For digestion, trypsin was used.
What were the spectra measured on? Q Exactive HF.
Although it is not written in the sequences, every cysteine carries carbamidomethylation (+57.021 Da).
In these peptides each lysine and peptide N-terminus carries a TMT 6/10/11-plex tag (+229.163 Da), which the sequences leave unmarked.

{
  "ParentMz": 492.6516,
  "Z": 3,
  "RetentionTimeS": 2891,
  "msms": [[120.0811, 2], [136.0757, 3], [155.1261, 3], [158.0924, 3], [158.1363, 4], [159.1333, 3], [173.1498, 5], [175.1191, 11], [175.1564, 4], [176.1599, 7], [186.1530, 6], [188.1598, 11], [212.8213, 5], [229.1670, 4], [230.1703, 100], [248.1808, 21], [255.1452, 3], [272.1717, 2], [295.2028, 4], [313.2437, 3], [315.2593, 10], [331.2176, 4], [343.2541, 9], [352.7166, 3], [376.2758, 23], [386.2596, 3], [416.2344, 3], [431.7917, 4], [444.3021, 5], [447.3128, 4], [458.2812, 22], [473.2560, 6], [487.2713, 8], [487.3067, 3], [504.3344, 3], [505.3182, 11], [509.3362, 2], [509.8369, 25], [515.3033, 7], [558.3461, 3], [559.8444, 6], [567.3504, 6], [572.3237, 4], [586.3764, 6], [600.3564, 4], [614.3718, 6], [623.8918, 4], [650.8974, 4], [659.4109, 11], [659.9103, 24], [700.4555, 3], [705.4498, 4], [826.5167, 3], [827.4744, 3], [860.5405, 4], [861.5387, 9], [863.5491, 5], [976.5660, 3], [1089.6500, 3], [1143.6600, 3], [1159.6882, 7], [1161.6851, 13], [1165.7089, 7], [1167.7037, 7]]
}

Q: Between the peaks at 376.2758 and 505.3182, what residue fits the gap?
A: Observed difference: 129.0424. Matching residue: glutamate (E). Residue mass: 129.0426.

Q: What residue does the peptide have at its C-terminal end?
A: Lysine (K)

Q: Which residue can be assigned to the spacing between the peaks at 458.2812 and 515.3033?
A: A difference of 57.0221 is observed; it matches glycine (G), residue mass 57.0215.

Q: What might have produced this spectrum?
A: LDGVKEK [high]

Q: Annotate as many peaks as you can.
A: 376.2758 is y1+ | 505.3182 is y2+ | 431.7917 is y3++ | 509.8369 is y5++ | 567.3504 is y6++ | 343.2541 is b1+ | 458.2812 is b2+ | 515.3033 is b3+ | 614.3718 is b4+ | 558.3461 is y6-H2O++ | 315.2593 is a1+ | 487.3067 is a3+ | 586.3764 is a4+ | 230.1703 is cleaved tag

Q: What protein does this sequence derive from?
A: Albumin (Alb, P07724), residues 206 to 212.